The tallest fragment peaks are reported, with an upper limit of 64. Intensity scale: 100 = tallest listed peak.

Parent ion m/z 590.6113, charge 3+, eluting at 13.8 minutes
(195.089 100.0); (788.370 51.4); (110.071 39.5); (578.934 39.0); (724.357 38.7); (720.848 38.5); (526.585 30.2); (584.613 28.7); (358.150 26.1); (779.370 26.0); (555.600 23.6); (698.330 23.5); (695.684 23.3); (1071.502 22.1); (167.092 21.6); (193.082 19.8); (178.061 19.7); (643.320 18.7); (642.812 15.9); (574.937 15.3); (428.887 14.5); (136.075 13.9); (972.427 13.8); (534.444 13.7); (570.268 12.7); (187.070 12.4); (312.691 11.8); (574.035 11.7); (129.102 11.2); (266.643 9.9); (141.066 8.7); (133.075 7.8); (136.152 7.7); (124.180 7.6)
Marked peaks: 110.071 (imm. H), 136.075 (imm. Y), 167.092 (a2), 193.082 (y2), 195.089 (b2), 358.150 (b3), 584.613 (prec-H2O 3+), 642.812 (y11 2+), 643.320 (y11 2+ iso1), 698.330 (y12-NH3 2+), 720.848 (b12 2+), 779.370 (y13-H2O 2+), 788.370 (y13 2+), 972.427 (y8), 1071.502 (y9)
Possible peptides: {"GHYQNVVEVREEHSS": "99%"}
Modified residues: none | Chemical formula: C74H112N24O27 | Calculated monoisotopic mass: 1768.8129 Da | Precursor error: -0.5 ppm | Source protein: Semenogelin-1 (SEMG1, P04279) | Protein positions: 218-232 | Protein's organism: Homo sapiens | Observed mass: 1768.812 Da | Specificity: one end was not made by the enzyme | Stretches of unproven order: G1-H2, N5-V6, E8-E12

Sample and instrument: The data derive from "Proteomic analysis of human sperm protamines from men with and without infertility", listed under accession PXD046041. Species of origin: Homo sapiens. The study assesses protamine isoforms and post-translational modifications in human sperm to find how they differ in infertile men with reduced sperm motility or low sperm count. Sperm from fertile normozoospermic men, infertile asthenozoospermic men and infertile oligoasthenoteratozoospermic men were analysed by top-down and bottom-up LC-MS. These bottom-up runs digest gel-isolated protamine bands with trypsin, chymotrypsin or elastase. Experimental condition: material: sperm; extract: acid-extracted protamines, gel bands of protamine 1 and 2. The sample was digested using trypsin. MS instrument: Orbitrap Fusion Lumos.